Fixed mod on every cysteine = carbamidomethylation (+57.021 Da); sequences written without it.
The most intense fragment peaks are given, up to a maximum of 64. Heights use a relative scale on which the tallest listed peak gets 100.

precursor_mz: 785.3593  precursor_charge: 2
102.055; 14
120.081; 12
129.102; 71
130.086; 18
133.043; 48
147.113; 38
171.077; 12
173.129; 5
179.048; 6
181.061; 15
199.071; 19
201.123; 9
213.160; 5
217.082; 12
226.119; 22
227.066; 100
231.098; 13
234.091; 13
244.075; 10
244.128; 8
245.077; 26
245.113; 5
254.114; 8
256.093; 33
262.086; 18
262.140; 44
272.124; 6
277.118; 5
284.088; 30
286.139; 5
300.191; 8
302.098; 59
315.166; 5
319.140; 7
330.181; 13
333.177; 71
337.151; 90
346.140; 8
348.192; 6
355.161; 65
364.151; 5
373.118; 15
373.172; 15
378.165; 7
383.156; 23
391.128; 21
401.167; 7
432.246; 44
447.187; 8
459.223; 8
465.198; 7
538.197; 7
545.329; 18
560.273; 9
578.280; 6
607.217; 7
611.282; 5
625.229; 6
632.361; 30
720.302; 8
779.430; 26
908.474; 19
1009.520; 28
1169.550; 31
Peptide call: EN[+0.9840]GVCTEFSLVADK (98%)
PTMs: deamidation on N2
Formula: C66H104N16O26S
Share of listed intensity explained: 75%
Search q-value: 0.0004
Protein match: Alpha-2u globulin (Obp3, Q63213)
Location: 79-92
Protein's organism: Rattus norvegicus
Measured neutral mass: 1568.704 Da
What each peak is: {"227.066": "b2-H2O", "129.102": "y1-H2O", "333.177": "y3", "302.098": "b3", "133.043": "immonium C(cam)", "432.246": "y4", "262.140": "y2", "147.113": "y1", "1169.550": "y10", "284.088": "b3-H2O", "632.361": "y6", "1009.520": "y9", "245.077": "b2", "779.430": "y7", "383.156": "b4-H2O", "391.128": "internal-CTE", "908.474": "y8", "262.086": "internal-CT", "545.329": "y5", "130.086": "y1-NH3", "373.172": "a4", "373.118": "internal-CTE-H2O", "102.055": "a1", "231.098": "internal-TE", "234.091": "internal-CT-CO", "330.181": "internal-FSL-H2O", "217.082": "a2", "120.081": "immonium F", "244.075": "internal-CT-H2O", "201.123": "internal-SL", "244.128": "y2-H2O", "300.191": "internal-SLV", "346.140": "internal-EFS-H2O", "378.165": "internal-TEF", "401.167": "b4", "465.198": "internal-TEFS", "538.197": "internal-CTEF", "348.192": "internal-FSL", "272.124": "internal-N[+0.9840]GV", "173.129": "internal-SL-CO", "245.113": "y2-NH3", "277.118": "internal-EF", "364.151": "internal-EFS", "286.139": "internal-VAD", "315.166": "y3-H2O", "213.160": "internal-LV"}

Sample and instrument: organism=Rattus norvegicus. Sample details: method: nanoLC-MS/MS, data-dependent acquisition, label-free. The digest was prepared with trypsin.